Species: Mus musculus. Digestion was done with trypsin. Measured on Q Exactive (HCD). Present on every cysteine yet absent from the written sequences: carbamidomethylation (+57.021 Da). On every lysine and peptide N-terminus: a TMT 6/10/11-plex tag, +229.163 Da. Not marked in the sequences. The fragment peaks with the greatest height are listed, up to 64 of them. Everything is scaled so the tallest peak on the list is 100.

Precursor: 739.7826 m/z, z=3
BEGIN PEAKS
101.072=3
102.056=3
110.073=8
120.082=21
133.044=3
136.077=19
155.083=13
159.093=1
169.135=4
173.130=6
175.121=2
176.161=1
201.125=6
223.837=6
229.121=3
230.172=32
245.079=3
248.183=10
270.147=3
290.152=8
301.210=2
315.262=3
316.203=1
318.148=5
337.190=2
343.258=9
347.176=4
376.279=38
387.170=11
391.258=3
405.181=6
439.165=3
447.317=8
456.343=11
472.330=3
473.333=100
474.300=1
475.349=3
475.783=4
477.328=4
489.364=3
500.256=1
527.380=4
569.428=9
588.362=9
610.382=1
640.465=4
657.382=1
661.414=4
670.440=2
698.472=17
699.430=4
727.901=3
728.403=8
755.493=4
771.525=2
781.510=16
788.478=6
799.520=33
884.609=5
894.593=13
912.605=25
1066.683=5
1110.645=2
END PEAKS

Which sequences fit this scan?
LLLETLPGYSLSLDPK
Confidence in the match: highly likely

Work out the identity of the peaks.
mz,ion
102.056,Imm-E
136.077,Imm-Y
155.083,internal PG
173.130,internal SL-CO
201.125,internal SL
229.121,internal LD
230.172,intact tag
315.262,a1
318.148,internal PGY
343.258,b1
376.279,y1
405.181,internal PGYS
456.343,b2
473.333,y2
569.428,b3
588.362,y3
698.472,b4
771.525,a5
781.510,b5-H2O
788.478,y5
799.520,b5
884.609,a6
894.593,b6-H2O
912.605,b6
1066.683,b8

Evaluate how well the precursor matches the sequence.
The error is +8.4 ppm relative to the theoretical m/z of 739.7764.

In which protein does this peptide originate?
Trafficking protein particle complex subunit 9 (Trappc9, Q3U0M1), residues 431 to 446.

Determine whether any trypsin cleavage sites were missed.
No missed sites.

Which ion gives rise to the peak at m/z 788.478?
Peak m/z 788.478 -> y5: the last 5 residues (SLDPK), charge 1+.